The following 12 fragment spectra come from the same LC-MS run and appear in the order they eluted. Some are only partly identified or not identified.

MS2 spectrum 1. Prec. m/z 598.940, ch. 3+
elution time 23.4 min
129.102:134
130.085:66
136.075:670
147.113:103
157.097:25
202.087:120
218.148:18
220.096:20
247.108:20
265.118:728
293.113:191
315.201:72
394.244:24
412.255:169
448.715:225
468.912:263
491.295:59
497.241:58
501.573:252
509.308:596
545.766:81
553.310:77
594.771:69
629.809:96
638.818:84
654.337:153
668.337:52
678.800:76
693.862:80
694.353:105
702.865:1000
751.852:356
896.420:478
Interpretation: YEPSDKDRQS(+79.97)PPPAK (firm, 98%)
PTMs: phosphorylation on S10 | Backbone bonds with an ion: 6 of 14 | From protein: Zinc finger CCCH domain-containing protein 18 (ZC3H18, Q86VM9) | Order not shown by the fragments: Y1-E2, P3-S10
Assignments: 129.10 y1-18, 130.09 y1-17, 136.08 Y immonium, 147.11 y1, 218.15 y2, 265.12 a2, 293.11 b2, 315.20 y3, 394.24 y4-18, 412.26 y4, 501.57 y13^3+, 509.31 y5, 553.31 y10-98^2+, 594.77 b10-98^2+, 654.34 y12-98^2+, 702.87 y13-98^2+, 751.85 y13^2+

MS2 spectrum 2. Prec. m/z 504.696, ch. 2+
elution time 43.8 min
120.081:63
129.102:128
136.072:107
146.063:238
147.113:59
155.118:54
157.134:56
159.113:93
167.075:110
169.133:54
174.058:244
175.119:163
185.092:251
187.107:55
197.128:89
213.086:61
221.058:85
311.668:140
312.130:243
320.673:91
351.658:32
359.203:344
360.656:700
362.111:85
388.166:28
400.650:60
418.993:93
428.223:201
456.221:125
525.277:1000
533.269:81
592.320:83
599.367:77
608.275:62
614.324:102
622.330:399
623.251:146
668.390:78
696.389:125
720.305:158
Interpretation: (+42.01)-MDPPS(+79.97)PSR (firm, 98%)
PTMs: acetylation on the N-terminus and phosphorylation on S5 | Backbone bonds with an ion: 5 of 7 | From protein: RAS protein activator like-3 (RASAL3, Q86YV0) | Order not shown by the fragments: P4-S5, P6-S7
Assignments: 146.06 a1, 174.06 b1, 175.12 y1, 185.09 internal-PS, 213.09 internal-DP, 311.67 y6-98^2+, 312.13 y5^2+, 359.20 y3, 360.66 y6^2+, 362.11 internal-PPS(+79.97), 428.22 y4-98, 525.28 y5-98, 622.33 y6-98, 623.25 y5, 720.31 y6

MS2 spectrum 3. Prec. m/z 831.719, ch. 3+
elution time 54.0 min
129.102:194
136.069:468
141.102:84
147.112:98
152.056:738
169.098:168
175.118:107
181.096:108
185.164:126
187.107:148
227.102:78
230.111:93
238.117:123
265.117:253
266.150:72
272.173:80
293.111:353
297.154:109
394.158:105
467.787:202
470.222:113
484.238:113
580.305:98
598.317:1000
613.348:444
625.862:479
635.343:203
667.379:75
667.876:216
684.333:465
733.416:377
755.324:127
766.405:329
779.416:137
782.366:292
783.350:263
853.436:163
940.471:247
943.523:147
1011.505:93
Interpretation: YETPSDAIEVIS(+79.97)PASSPAPPQEK (good, 85%)
PTMs: phosphorylation on S12 | Backbone bonds with an ion: 8 of 22 | From protein: Nuclear receptor corepressor 1 (NCOR1, O75376) | Order not shown by the fragments: Y1-E2, P4-P13, P17-A18, P19-E22
Assignments: 129.10 y1-18, 147.11 y1, 265.12 a2, 266.15 internal-PAP, 293.11 b2, 394.16 b3, 484.24 y4-17, 580.31 y5-18, 598.32 y5, 766.41 y7, 853.44 y8, 940.47 y9, 1011.51 y10

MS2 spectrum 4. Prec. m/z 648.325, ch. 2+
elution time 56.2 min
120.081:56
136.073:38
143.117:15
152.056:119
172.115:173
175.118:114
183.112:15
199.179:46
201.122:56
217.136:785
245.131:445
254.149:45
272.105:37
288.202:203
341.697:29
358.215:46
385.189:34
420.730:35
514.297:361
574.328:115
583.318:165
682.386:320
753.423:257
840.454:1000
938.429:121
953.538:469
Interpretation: MLISAVS(+79.97)PEIR (firm, 99%)
PTMs: phosphorylation on S7 | Backbone bonds with an ion: 5 of 10 | From protein: Transcription factor E2F8 (E2F8, A0AVK6) | Order not shown by the fragments: M1-L2, S4-S7, P8-E9
Assignments: 175.12 y1, 183.11 internal-IS-18, 201.12 internal-IS, 217.14 a2, 245.13 b2, 288.20 y2, 341.70 y6-98^2+, 358.22 b3, 420.73 y8-98^2+, 514.30 y4, 583.32 y5-98, 682.39 y6-98, 753.42 y7-98, 840.45 y8-98, 938.43 y8, 953.54 y9-98

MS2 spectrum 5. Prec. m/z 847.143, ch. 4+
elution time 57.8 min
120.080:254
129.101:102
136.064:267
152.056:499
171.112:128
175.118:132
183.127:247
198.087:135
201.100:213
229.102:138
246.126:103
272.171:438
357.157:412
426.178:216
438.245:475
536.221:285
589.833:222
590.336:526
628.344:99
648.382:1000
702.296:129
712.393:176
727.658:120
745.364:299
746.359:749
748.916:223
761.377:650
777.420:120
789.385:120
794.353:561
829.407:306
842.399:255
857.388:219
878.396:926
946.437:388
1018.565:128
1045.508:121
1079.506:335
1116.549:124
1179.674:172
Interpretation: LGGAEEERPGT(+79.97)PELAPAPMQSAAVAEPLPS(+79.97)PR (good, 90%)
PTMs: phosphorylation on T11 and phosphorylation on S30 | Backbone bonds with an ion: 12 of 31 | From protein: SH3 and multiple ankyrin repeat domains protein 3 (SHANK3, Q9BYB0) | Order not shown by the fragments: L1-G2, G3-R8, P9-E13, L14-A15, P16-A17, P18-A22, A25-E26, P27-L28, P29-S30
Assignments: 171.11 b2, 175.12 y1, 272.17 y2, 357.16 internal-PMQ, 438.25 y4-98, 536.22 y4, 648.38 y6-98, 702.30 b13^2+, 745.36 b15-98^2+, 746.36 y6, 777.42 y7-98, 794.35 b15^2+, 829.41 b17-98^2+, 842.40 b8, 857.39 y7-18, 878.40 b17^2+, 946.44 y8, 1018.57 y10-98, 1045.51 y9, 1079.51 b11-98, 1116.55 y10

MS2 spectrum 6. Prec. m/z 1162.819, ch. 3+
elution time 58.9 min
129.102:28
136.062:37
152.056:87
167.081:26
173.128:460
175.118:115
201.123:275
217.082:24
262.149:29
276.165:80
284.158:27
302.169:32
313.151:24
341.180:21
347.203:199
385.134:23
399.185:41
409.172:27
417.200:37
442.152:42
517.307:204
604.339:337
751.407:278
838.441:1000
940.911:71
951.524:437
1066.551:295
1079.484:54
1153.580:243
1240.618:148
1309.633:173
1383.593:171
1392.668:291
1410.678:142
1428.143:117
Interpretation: SLTDPSQESHTEAIS(+79.97)DAETS(+79.97)SSDISFSGIATR (tentative, 60%); SLTDPSQESHTEAIS(+79.97)DAETSS(+79.97)SDISFSGIATR (speculative, 10%); SLTDPS(+79.97)QESHTEAISDAETS(+79.97)SSDISFSGIATR (speculative, 5%); SLTDPSQES(+79.97)HTEAISDAETS(+79.97)SSDISFSGIATR (speculative, 5%)
From protein: Deoxynucleotidyltransferase terminal-interacting protein 2 (DNTTIP2, Q5QJE6)
Assignments for the first candidate: 173.13 a2, 175.12 y1, 201.12 b2, 217.08 internal-TD, 276.17 y2, 284.16 b3-18, 302.17 b3, 313.15 internal-PSQ, 347.20 y3, 399.19 b4-18, 417.20 b4, 517.31 y5, 604.34 y6, 751.41 y7, 838.44 y8, 940.91 b18-98^2+, 951.52 y9, 1066.55 y10, 1153.58 y11, 1240.62 y12, 1309.63 y13-98, 1383.59 b13, 1410.68 y14-98

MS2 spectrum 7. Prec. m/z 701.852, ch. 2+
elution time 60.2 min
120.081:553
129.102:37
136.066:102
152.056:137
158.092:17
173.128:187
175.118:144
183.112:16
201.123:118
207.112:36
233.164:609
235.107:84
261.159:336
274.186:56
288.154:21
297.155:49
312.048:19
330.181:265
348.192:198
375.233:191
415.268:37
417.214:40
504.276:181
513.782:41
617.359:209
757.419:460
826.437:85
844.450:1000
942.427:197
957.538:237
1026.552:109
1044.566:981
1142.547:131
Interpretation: IFSLSGT(+79.97)LETVR (good, 95%); IFSLS(+79.97)GTLETVR (speculative, 5%)
PTMs: phosphorylation on T7 | Backbone bonds with an ion: 8 of 11 | From protein: Polymerase delta-interacting protein 2 (POLDIP2, Q9Y2S7) | Order not shown by the fragments: I1-F2, S5-T7
Assignments for the first candidate: 120.08 F immonium, 158.09 y1-17, 173.13 internal-SL-28, 175.12 y1, 183.11 internal-SL-18, 201.12 internal-SL, 207.11 internal-FS-28, 233.16 a2, 235.11 internal-FS, 261.16 b2, 274.19 y2, 288.15 internal-SLS, 330.18 b3-18, 348.19 b3, 375.23 y3, 504.28 y4, 617.36 y5, 757.42 y7-98, 844.45 y8-98, 942.43 y8, 957.54 y9-98, 1044.57 y10-98, 1142.55 y10

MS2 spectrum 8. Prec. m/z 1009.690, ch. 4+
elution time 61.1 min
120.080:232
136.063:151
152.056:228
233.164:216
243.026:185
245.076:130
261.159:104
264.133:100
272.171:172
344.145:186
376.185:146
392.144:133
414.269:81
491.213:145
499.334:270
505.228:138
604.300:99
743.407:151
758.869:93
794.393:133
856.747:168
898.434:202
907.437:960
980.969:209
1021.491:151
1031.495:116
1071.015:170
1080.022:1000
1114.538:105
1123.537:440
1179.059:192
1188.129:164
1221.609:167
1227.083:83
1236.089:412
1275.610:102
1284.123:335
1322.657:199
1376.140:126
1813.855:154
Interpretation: IFDEVMGC(+57.02)FSDS(+79.97)PPQSPTFPEAGHTSLYDEDKVPR (tentative, 45%); IFDEVMGC(+57.02)FSDSPPQS(+79.97)PTFPEAGHTSLYDEDKVPR (tentative, 40%); IFDEVMGC(+57.02)FS(+79.97)DSPPQSPTFPEAGHTSLYDEDKVPR (speculative, 10%)
From protein: Acetyl-CoA carboxylase 1 (ACACA, Q13085)
Assignments for the first candidate: 120.08 F immonium, 233.16 a2, 245.08 internal-DE, 261.16 b2, 272.17 y2, 344.15 internal-DEV, 376.19 b3, 392.14 internal-FDE, 491.21 internal-FDEV, 499.33 y4, 505.23 b4, 604.30 b5, 743.41 y6, 758.87 y13^2+, 794.39 y14^2+, 856.75 y23^3+, 898.43 y16-18^2+, 907.44 y16^2+, 980.97 y17^2+, 1021.49 y8, 1031.50 y18^2+, 1071.02 y19-18^2+, 1080.02 y19^2+, 1114.54 y20-18^2+, 1123.54 y20^2+, 1179.06 y21-17^2+, 1221.61 y10, 1227.08 y22-18^2+, 1236.09 y22^2+, 1275.61 y23-18^2+, 1322.66 y11, 1813.86 y16

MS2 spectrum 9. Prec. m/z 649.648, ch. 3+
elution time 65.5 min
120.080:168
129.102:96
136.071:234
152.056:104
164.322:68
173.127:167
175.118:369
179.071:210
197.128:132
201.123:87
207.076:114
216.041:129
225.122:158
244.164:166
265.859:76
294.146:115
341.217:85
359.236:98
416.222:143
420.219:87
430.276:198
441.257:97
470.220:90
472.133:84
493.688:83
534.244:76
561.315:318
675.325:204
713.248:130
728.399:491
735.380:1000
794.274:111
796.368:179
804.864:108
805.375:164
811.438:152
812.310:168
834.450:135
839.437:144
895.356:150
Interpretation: LSPGSDIY(+79.97)VTVSSMALAR (tentative, 45%); LSPGS(+79.97)DIYVTVSSMALAR (speculative, 20%); LSPGSDIYVT(+79.97)VSSMALAR (speculative, 10%); LS(+79.97)PGSDIYVTVSSMALAR (speculative, 10%)
From protein: Signal-induced proliferation-associated 1-like protein 1 (SIPA1L1, O43166)
Assignments for the first candidate: 173.13 a2, 175.12 y1, 201.12 b2, 216.04 Y(ph) immonium, 359.24 y3, 430.28 y4, 470.22 internal-PGSDI, 561.32 y5, 713.25 internal-PGSDIY(+79.97), 735.38 y7, 834.45 y8, 895.36 b8-18

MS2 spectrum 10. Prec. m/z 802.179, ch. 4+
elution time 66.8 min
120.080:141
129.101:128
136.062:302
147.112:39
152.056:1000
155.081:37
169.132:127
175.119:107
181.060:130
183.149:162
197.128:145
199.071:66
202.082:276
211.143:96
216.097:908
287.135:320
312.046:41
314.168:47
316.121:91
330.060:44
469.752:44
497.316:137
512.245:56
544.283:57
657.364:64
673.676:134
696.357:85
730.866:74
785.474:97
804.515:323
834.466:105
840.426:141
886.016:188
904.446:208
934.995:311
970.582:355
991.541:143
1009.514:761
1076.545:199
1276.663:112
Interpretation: NSNPVIAELSQAINSGTLLSKPS(+79.97)PPLPPKR (good, 90%)
PTMs: phosphorylation on S23 | Backbone bonds with an ion: 10 of 29 | From protein: Phosphatase and actin regulator 4 (PHACTR4, Q8IZ21) | Order not shown by the fragments: N1-S2, P4-V5, I6-A7, E8-A12, N14-S15, G16-S23, P24-L26, P27-K29
Assignments: 175.12 y1, 202.08 b2, 287.14 internal-SQA, 314.17 internal-IAE, 316.12 b3, 497.32 y4, 512.25 b5, 696.36 b7, 785.47 y15-98^2+, 804.52 y7, 834.47 y15^2+, 886.02 y17-98^2+, 935.00 y17^2+, 970.58 y9-98, 991.54 y18^2+

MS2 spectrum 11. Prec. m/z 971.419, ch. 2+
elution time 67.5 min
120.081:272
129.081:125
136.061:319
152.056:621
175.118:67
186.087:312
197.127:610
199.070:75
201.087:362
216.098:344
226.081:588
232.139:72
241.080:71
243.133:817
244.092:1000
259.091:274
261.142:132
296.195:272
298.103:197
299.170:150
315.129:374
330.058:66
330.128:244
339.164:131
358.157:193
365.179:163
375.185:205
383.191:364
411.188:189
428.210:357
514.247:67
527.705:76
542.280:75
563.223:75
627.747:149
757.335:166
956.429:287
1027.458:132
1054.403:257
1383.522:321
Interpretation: ITVNGDSS(+79.97)AEAEELANEI (tentative, 40%); ITVNGDS(+79.97)SAEAEELANEI (speculative, 35%); IT(+79.97)VNGDSSAEAEELANEI (speculative, 15%)
From protein: N-alpha-acetyltransferase 15, NatA auxiliary subunit (NAA15, Q9BXJ9)
Assignments for the first candidate: 197.13 b2-18, 243.13 y2-18, 261.14 y2, 296.20 b3-18, 299.17 internal-LAN, 315.13 internal-ANE, 330.13 internal-EAE, 358.16 y3-17, 375.19 y3, 428.21 y4-18, 542.28 y5-17, 956.43 b10-98, 1027.46 b11-98, 1054.40 b10, 1383.52 b13

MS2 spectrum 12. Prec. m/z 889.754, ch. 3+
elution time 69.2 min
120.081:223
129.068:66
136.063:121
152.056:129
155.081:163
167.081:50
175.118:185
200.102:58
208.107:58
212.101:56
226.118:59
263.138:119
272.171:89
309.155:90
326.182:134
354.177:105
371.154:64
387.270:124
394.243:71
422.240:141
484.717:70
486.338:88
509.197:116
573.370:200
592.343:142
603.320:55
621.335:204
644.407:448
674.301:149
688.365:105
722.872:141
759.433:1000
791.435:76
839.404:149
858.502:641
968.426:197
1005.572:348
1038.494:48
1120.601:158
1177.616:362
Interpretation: AGAPGPGLGLC(+57.02)SSS(+79.97)PTGDFVDASVLVR (good, 95%)
PTMs: carbamidomethylation on C11 and phosphorylation on S14 | Backbone bonds with an ion: 17 of 26 | From protein: Putative EP400-like protein (EP400P1, Q6ZTU2) | Order not shown by the fragments: A1-G2, P4-G5, P6-L8, G9-L10, C11-S12, S13-S14, P15-T16, L25-V26
Assignments: 120.08 F immonium, 129.07 b2, 155.08 internal-PG, 175.12 y1, 200.10 b3, 212.10 internal-GPG, 226.12 internal-GAP, 309.16 internal-PGPG, 326.18 a5, 354.18 b5, 371.15 internal-PTGD, 387.27 y3, 422.24 internal-PGPGL, 486.34 y4, 573.37 y5, 603.32 b8-18, 621.34 b8, 644.41 y6, 688.37 y13^2+, 722.87 y14-98^2+, 759.43 y7, 791.44 b10, 858.50 y8, 1005.57 y9, 1038.49 b12, 1120.60 y10, 1177.62 y11

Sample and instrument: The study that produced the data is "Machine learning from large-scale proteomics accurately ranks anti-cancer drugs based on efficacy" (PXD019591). Organism: Homo sapiens. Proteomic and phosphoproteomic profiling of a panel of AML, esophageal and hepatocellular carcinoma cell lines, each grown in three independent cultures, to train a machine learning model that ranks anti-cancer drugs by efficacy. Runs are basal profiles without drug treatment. Recorded for this sample: material: cancer cell line. Digestion: trypsin. Instrument for these spectra: Q Exactive Plus.